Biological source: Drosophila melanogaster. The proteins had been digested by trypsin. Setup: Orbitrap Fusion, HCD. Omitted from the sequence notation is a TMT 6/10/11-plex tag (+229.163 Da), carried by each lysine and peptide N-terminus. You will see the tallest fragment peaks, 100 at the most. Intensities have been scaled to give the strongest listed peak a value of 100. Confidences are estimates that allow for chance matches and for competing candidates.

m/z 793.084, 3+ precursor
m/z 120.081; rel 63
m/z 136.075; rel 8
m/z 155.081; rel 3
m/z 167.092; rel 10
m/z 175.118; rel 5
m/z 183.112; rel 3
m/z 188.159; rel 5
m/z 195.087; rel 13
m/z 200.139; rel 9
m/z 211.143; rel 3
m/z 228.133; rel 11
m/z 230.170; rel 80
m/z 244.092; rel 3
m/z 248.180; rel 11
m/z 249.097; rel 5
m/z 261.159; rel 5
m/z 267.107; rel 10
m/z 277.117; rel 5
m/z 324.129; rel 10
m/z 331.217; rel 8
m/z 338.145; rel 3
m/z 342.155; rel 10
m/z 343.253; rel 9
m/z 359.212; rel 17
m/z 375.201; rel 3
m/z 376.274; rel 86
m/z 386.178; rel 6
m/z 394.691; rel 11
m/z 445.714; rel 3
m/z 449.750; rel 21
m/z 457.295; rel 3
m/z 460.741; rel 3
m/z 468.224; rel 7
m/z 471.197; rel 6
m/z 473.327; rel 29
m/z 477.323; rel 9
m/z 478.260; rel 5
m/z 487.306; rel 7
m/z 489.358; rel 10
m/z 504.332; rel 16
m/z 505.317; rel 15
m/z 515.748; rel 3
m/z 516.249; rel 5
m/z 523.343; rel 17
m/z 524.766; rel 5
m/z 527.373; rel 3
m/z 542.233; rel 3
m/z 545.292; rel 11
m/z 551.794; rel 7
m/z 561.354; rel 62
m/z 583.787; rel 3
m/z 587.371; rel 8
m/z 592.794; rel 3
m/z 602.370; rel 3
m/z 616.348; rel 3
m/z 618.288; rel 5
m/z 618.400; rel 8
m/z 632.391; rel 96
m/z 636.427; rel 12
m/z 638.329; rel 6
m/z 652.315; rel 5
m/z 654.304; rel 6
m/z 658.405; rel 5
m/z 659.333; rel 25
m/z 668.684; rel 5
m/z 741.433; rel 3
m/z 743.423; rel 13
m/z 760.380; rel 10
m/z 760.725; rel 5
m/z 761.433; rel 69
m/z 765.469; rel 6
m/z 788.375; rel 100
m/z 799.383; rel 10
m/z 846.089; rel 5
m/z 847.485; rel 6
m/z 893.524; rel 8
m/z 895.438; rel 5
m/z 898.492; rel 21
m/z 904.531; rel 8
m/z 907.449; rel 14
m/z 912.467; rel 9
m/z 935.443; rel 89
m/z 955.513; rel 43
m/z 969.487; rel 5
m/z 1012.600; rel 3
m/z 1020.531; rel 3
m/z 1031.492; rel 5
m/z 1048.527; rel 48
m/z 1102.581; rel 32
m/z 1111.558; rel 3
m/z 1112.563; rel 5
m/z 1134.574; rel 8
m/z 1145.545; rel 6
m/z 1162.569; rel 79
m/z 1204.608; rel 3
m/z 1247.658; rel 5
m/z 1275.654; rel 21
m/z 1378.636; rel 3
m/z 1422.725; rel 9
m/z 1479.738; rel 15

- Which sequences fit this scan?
  EWNEFLNIFGHEAGQK (confidence 99%)

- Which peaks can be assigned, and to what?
  788.375 → b(4)
632.391 → y(4)
935.443 → b(5)
376.274 → y(1)
230.170 → whole tag
1162.569 → b(7)
761.433 → y(5)
120.081 → immonium F
561.354 → y(3)
1048.527 → b(6)
955.513 → y(7)
1102.581 → y(8)
659.333 → b(3)
898.492 → y(6)
1275.654 → b(8)
449.750 → y(6)^2
359.212 → b(1)
504.332 → y(2)
1479.738 → b(10)
907.449 → a(5)
195.087 → int. GH
743.423 → y(5)-18
228.133 → int. LN
545.292 → b(2)
167.092 → int. GH-28
342.155 → int. FGH
267.107 → int. HE
324.129 → int. GHE
760.380 → a(4)
1422.725 → b(9)
200.139 → int. LN-28
331.217 → a(1)
1134.574 → a(7)
551.794 → y(8)^2
487.306 → y(2)-17
471.197 → int. FGHE
1145.545 → b(7)-17
478.260 → y(7)^2
1247.658 → a(8)
249.097 → int. HE-18
261.159 → int. FL
1031.492 → b(6)-17
277.117 → int. EF
244.092 → int. NE
1020.531 → a(6)
375.201 → int. FLN
338.145 → int. HEA

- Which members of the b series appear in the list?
  b1, b2, b3, b4, b5, b6, b7, b8, b9 and b10.

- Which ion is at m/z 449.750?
  The peak at m/z 449.750 is assigned to y(6)^2, which represents the last 6 residues (HEAGQK), charge 2+.

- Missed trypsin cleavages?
  Zero missed sites.

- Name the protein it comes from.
  Rho GTPase-activating protein 190 (RhoGAPp190, Q9VX32), residues 297 to 312.